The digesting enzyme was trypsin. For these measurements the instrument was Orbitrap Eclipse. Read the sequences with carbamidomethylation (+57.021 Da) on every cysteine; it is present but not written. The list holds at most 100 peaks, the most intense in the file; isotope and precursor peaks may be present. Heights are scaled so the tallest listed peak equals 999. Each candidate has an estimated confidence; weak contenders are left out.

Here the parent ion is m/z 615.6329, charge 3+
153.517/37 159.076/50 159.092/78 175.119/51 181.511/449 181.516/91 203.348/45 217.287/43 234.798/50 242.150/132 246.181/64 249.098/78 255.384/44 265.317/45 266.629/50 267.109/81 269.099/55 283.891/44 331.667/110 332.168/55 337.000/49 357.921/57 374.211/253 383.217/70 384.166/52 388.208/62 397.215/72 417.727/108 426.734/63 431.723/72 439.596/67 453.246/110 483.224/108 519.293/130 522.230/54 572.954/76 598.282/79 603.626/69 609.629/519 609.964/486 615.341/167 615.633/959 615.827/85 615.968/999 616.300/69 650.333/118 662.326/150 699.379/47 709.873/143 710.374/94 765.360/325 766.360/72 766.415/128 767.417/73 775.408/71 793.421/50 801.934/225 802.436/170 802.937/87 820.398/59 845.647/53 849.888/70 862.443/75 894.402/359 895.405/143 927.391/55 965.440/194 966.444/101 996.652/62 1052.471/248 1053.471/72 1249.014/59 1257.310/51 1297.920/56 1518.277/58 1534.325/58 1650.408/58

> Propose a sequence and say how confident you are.
- EHKLGDISAEDMSWVK | 99%

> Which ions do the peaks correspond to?
159.08 (int SA), 159.09 (W immonium), 246.18 (y2), 249.10 (b2-H2O), 267.11 (b2), 331.67 (b6-H2O++), 332.17 (b6-H2O++ 13C), 388.21 (b7-H2O++), 397.22 (b7++), 431.72 (b8-H2O++), 483.22 (y8++), 519.29 (y4), 598.28 (b11++), 609.63 (precursor-H2O+++), 609.96 (precursor-H2O+++ 13C), 615.63 (precursor+++), 615.97 (precursor+++ 13C), 616.30 (precursor+++ 13C2), 650.33 (y5), 662.33 (b6-H2O), 765.36 (y6), 766.36 (y6 13C), 775.41 (b7-H2O), 793.42 (b7), 849.89 (b15++), 862.44 (b8-H2O), 894.40 (y7), 895.41 (y7 13C), 965.44 (y8), 966.44 (y8 13C), 1052.47 (y9), 1053.47 (y9 13C)

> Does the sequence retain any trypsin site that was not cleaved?
No cut occurred after K3, so the count is 1.

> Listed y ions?
y2, y4, y5, y6, y7, y8 and y9.